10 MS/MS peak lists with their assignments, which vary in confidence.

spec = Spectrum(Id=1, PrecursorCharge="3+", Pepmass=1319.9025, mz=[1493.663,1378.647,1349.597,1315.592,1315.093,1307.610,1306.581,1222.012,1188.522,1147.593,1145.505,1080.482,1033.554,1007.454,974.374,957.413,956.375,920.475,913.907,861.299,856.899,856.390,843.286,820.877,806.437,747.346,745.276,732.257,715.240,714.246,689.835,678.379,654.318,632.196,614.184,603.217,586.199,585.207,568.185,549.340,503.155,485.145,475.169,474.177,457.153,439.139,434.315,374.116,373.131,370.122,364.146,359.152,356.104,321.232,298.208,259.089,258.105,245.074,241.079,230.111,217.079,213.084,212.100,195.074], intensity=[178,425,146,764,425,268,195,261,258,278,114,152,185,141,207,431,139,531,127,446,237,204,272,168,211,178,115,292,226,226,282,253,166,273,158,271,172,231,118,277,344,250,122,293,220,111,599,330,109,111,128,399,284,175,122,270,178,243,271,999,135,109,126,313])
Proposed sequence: TQEDEEEISTS[Phospho]PGVSEFVSDAFDAC[Carbamidomethyl]NLNQEDLR[Label:13C(6)15N(4)]K[Label:13C(6)15N(2)] 95%
Modified residues: phosphorylation on S11, carbamidomethylation on C25, a heavy SILAC label on R33 and a heavy SILAC label on K34; Mass error: -1.1 ppm; Cleavages seen: 25 of 33; Source protein: Synapse-associated protein 1 (SYAP1, Q96A49); Taxon: Homo sapiens; Observed mass: 3956.686 Da
What each peak is: 212.10 is b2-H2O, 213.08 is b2-NH3, 217.08 is internal-SE, 230.11 is b2, 241.08 is internal-EE-H2O, 245.07 is internal-ED, 258.11 is internal-QE, 259.09 is internal-EE, 321.23 is y2, 356.10 is internal-EDE-H2O, 359.15 is b3, 364.15 is internal-SEF, 373.13 is internal-QED, 374.12 is internal-EDE, 434.32 is y3, 457.15 is b4-NH3, 474.18 is b4, 503.16 is internal-EDEE, 549.34 is y4, 585.21 is b5-H2O, 586.20 is b5-NH3, 603.22 is b5, 654.32 is y10 2+, 678.38 is y5, 689.84 is y11 2+, 714.25 is b6-H2O, 715.24 is b6-NH3, 732.26 is b6, 747.35 is y12 2+, 806.44 is y6, 820.88 is y13 2+, 843.29 is b7-H2O, 856.39 is y14 2+, 856.90 is y14 2+ isotope, 861.30 is b7, 913.91 is y15 2+, 920.48 is y7, 956.38 is b8-H2O, 957.41 is y16 2+, 974.37 is b8, 1033.55 is y8, 1080.48 is y18 2+, 1147.59 is y9, 1188.52 is y20 2+, 1306.58 is y23-NH3 2+, 1307.61 is y10, 1315.09 is y23 2+, 1315.59 is y23 2+ isotope, 1349.60 is y24-H3PO4 2+, 1378.65 is y11, 1493.66 is y12

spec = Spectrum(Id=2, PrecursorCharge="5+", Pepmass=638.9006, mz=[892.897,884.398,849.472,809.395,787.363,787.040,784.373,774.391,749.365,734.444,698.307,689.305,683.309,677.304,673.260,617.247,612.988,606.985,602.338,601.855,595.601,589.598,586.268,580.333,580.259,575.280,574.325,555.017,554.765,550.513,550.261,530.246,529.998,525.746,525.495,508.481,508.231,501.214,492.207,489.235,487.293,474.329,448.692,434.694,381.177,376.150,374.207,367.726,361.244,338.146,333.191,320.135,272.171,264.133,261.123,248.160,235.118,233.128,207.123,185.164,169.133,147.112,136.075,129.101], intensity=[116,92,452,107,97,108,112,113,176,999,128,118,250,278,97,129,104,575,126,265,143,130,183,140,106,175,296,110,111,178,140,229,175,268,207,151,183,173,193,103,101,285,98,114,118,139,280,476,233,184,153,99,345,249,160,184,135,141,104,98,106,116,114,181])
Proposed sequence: unidentified
Observed mass: 3189.467 Da

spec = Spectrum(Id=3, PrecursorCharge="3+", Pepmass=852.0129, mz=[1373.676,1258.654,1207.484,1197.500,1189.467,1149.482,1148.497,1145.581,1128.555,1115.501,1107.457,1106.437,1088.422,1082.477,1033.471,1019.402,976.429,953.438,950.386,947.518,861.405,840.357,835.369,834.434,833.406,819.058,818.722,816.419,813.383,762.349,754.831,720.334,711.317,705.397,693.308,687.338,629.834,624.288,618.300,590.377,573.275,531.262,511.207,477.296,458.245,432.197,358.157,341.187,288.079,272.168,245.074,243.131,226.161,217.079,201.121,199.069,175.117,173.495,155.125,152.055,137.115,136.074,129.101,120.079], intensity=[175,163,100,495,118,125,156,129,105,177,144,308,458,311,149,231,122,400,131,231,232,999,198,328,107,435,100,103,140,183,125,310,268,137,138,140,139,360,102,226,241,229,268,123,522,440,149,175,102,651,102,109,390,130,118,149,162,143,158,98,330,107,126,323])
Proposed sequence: FFHVSSGVDGDTTSS[Phospho]DDFDWPR 85%; alternatively FFHVSSGVDGDTTS[Phospho]SDDFDWPR 10%
The peaks do not settle the modification site.
Modified residues: phosphorylation on S15; Mass error: +1.8 ppm; Cleavages seen: 15 of 21; Source protein: Autophagy-related protein 2 homolog B (ATG2B, Q96BY7); Taxon: Homo sapiens; Observed mass: 2553.017 Da
What each peak is for the first candidate: 120.08 is imm F, 175.12 is y1, 272.17 is y2, 288.08 is internal-DGD, 432.20 is b3, 458.25 is y3, 531.26 is b4, 573.28 is y4, 618.30 is b5, 720.33 is y5, 762.35 is b7, 835.37 is y6, 861.41 is b8, 950.39 is y7, 976.43 is b9, 1019.40 is y8-H3PO4, 1033.47 is b10, 1106.44 is y9-H3PO4, 1107.46 is y9-H3PO4 isotope, 1148.50 is b11, 1149.48 is b11 isotope, 1207.48 is y10-H3PO4

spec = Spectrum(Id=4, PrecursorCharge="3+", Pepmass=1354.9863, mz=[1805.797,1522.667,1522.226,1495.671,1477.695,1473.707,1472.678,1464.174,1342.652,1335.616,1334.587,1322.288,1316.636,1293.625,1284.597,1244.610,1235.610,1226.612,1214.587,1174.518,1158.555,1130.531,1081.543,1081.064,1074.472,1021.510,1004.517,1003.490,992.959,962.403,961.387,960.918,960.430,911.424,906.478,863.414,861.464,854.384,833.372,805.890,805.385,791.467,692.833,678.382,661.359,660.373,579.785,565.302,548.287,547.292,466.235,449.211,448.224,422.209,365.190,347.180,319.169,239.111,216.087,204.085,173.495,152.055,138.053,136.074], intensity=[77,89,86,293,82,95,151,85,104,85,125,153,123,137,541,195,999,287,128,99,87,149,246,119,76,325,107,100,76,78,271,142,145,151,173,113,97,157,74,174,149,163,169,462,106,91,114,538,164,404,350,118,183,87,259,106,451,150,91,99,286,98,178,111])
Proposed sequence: no confident match
Observed mass: 4061.937 Da

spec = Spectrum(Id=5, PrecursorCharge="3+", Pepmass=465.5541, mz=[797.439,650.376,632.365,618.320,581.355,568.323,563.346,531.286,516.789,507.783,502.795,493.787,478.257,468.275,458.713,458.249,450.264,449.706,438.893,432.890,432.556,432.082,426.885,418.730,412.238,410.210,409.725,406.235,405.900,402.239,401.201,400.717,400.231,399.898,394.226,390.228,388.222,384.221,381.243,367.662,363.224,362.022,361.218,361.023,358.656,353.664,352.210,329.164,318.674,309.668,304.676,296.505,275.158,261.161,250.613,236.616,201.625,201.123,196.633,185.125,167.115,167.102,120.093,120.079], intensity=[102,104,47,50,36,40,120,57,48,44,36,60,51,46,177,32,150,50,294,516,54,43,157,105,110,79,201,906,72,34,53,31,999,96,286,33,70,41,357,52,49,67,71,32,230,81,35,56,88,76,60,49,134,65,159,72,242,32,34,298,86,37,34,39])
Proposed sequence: R[Label:13C(6)15N(4)]R[Label:13C(6)15N(4)]S[Phospho]FSIS[Phospho]PVR[Label:13C(6)15N(4)] 95%
Modified residues: a heavy SILAC label on R1, a heavy SILAC label on R2, phosphorylation on S3, phosphorylation on S7 and a heavy SILAC label on R10; Mass error: -0.5 ppm; Cleavages seen: 5 of 9; Source protein: Protein SON (SON, P18583); Taxon: Homo sapiens; Observed mass: 1393.640 Da
What each peak is: 120.08 is imm F, 167.12 is b2 2+, 185.13 is y1, 201.63 is b3-H3PO4 2+, 250.61 is b3 2+, 275.16 is b4-H3PO4 2+, 318.67 is b5-H3PO4 2+, 358.66 is b5-H2O 2+, 367.66 is b5 2+, 381.24 is y3, 402.24 is b3-H3PO4, 432.89 is p-H3PO4 3+, 450.26 is y4-H3PO4, 458.71 is b7-H3PO4 2+, 563.35 is y5-H3PO4, 650.38 is y6-H3PO4, 797.44 is y7-H3PO4

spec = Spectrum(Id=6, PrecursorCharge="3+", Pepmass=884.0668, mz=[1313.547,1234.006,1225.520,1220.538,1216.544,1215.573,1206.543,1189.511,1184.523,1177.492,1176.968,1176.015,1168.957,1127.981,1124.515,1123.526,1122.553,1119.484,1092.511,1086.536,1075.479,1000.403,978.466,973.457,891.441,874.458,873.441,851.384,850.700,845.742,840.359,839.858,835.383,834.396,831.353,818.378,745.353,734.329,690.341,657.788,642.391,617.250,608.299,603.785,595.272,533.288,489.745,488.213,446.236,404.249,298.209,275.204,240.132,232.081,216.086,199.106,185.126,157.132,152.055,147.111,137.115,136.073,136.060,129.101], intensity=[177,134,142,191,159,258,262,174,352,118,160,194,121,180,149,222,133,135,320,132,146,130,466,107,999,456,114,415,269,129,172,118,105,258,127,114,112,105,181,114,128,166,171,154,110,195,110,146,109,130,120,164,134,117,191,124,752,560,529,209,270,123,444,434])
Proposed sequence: LALSTRYS[Phospho]PDEMNNSPNFEEKK 95%
Modified residues: phosphorylation on S8; Mass error: +0.1 ppm; Cleavages seen: 14 of 21; Source protein: Genetic suppressor element 1 (GSE1, Q14687); Taxon: Homo sapiens; Observed mass: 2649.179 Da
What each peak is: 129.10 is y1-H2O, 136.07 is imm Y, 147.11 is y1, 157.13 is a2, 185.13 is b2, 275.20 is y2, 298.21 is b3, 404.25 is y3, 446.24 is y7 2+, 488.21 is internal-PNFE, 489.75 is y8 2+, 533.29 is y4, 595.27 is y10-NH3 2+, 603.79 is y10 2+, 608.30 is b11-H3PO4 2+, 617.25 is internal-PNFEE, 642.39 is b6, 745.35 is internal-PNFEEK, 831.35 is b15-H3PO4 2+, 839.86 is y14 2+, 840.36 is y14 2+ isotope, 851.38 is p-H3PO4 3+, 873.44 is y7-H2O, 874.46 is b8-H3PO4, 891.44 is y7, 978.47 is y8, 1075.48 is y9-NH3, 1086.54 is b10-H3PO4, 1092.51 is y9, 1127.98 is y19-H3PO4 2+, 1176.97 is y19 2+, 1184.52 is b10, 1189.51 is y10-NH3, 1206.54 is y10, 1215.57 is b11-H3PO4, 1313.55 is b11

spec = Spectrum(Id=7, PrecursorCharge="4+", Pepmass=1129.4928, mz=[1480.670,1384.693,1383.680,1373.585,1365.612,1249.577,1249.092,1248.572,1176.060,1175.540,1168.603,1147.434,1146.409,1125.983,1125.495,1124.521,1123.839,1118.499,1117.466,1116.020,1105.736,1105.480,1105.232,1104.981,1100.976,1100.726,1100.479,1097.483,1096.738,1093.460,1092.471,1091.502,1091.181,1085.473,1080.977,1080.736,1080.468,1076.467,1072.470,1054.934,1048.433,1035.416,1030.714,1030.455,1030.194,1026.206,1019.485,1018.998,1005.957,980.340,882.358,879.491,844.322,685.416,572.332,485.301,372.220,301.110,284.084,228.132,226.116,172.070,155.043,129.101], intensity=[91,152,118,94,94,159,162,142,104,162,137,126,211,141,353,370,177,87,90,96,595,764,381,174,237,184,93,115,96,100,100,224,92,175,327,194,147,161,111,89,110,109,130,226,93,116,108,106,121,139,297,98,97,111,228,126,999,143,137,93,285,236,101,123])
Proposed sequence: no reliable match
Observed mass: 4513.942 Da

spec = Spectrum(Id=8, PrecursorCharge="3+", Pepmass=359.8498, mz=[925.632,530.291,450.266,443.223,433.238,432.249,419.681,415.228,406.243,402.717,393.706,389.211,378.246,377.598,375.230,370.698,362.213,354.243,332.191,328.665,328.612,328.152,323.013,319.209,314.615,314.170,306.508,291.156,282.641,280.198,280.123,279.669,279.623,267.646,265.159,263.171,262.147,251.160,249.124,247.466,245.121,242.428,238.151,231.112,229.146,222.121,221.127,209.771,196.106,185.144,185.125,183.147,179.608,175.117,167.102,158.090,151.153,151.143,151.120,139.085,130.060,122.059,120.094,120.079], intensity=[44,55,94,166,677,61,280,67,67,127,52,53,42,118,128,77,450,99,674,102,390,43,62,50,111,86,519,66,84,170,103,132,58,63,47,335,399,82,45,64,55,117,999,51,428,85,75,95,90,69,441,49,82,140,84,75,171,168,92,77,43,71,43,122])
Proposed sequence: IR[Label:13C(6)15N(4)]TS[Phospho]PTFR[Label:13C(6)15N(4)] 85%; alternatively IR[Label:13C(6)15N(4)]T[Phospho]SPTFR[Label:13C(6)15N(4)] 15%
The peaks do not settle the modification site.
Modified residues: a heavy SILAC label on R2, phosphorylation on S4 and a heavy SILAC label on R8; Mass error: -0.7 ppm; Cleavages seen: 5 of 7; Source protein: Large ribosomal subunit protein uL23 (RPL23A, P62750); Taxon: Homo sapiens; Observed mass: 1076.528 Da
What each peak is for the first candidate: 120.08 is imm F, 185.13 is y1, 263.17 is b2-NH3, 280.20 is b2, 332.19 is y2, 415.23 is y3-H2O, 433.24 is y3, 450.27 is b4-H3PO4, 530.29 is y4

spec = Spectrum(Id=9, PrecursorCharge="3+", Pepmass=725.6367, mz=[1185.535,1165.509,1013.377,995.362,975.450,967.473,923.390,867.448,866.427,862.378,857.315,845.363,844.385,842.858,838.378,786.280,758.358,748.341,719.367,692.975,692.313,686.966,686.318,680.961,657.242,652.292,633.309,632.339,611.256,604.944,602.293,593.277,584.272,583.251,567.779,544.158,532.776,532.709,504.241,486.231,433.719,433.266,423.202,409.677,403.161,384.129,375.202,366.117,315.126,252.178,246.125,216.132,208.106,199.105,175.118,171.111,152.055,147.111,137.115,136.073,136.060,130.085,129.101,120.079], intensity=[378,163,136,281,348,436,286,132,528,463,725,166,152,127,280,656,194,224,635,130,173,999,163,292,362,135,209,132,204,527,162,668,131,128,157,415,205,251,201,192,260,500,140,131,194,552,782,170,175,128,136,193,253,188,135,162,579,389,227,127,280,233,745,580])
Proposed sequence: DMHC[Carbamidomethyl]LEASS[Phospho]PTFSKEPMK 75%; alternatively DMHC[Carbamidomethyl]LEAS[Phospho]SPTFSKEPMK 25%
The peaks do not settle the modification site.
Source protein: Probable helicase senataxin (SETX, Q7Z333); Taxon: Homo sapiens; Observed mass: 2173.888 Da
What each peak is for the first candidate: 120.08 is imm F, 129.10 is y1-H2O, 130.09 is y1-NH3, 147.11 is y1, 171.11 is internal-PT-CO, 199.11 is internal-PT, 216.13 is internal-SK, 366.12 is b3-H2O, 375.20 is y3, 384.13 is b3, 403.16 is internal-C[Carbamidomethyl]LE, 433.72 is y7 2+, 486.23 is y4-H2O, 504.24 is y4, 532.78 is y9 2+, 544.16 is b4, 632.34 is y5, 657.24 is b5, 692.98 is p-H3PO4 3+, 719.37 is y6, 786.28 is b6, 857.32 is b7, 866.43 is y7, 967.47 is y8, 1013.38 is b9-H3PO4

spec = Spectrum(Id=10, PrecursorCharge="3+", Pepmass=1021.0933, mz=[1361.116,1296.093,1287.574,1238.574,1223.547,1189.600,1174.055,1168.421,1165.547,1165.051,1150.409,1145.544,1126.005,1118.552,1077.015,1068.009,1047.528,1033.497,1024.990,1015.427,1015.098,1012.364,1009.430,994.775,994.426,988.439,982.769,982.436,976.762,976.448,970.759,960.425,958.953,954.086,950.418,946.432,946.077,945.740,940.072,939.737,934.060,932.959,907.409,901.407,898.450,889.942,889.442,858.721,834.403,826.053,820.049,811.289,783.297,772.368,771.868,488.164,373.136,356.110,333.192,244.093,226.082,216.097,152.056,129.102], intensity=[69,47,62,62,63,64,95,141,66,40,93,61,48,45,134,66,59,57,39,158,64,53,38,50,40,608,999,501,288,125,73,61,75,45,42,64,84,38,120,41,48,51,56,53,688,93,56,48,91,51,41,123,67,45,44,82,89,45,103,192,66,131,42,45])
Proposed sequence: NEEDEGHSNSS[Phospho]PRHSEAATAQREEWK 95%
Modified residues: phosphorylation on S11; Mass error: -0.5 ppm; Cleavages seen: 11 of 25; Source protein: Heterogeneous nuclear ribonucleoprotein D0 (HNRNPD, Q14103); Taxon: Homo sapiens; Observed mass: 3060.258 Da
What each peak is: 129.10 is y1-H2O, 216.10 is a2, 226.08 is b2-H2O, 244.09 is b2, 333.19 is y2, 356.11 is b3-NH3, 373.14 is b3, 488.16 is b4, 771.87 is y13 2+, 772.37 is y13 2+ isotope, 783.30 is a7, 811.29 is b7, 889.44 is y15-H2O 2+, 889.94 is y15-NH3 2+, 898.45 is y15 2+, 932.96 is y16-H3PO4 2+, 940.07 is y24 3+, 988.44 is p-H3PO4 3+, 1009.43 is b19-H3PO4 2+, 1012.36 is b9, 1015.10 is p-H2O 3+, 1015.43 is p-NH3 3+, 1033.50 is y18-H3PO4 2+, 1047.53 is y8, 1077.02 is y19-H3PO4 2+, 1118.55 is y9, 1126.01 is y19 2+, 1145.54 is y20-H3PO4 2+, 1168.42 is b11-H3PO4, 1174.06 is y21-H3PO4 2+, 1189.60 is y10, 1238.57 is y22-H3PO4 2+, 1287.57 is y22 2+, 1296.09 is y23-H3PO4 2+

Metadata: Taxonomy: Homo sapiens. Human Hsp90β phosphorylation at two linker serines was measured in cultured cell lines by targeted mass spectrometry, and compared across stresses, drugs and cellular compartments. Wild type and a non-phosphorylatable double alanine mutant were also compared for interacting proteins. The peptides were measured on Orbitrap Fusion.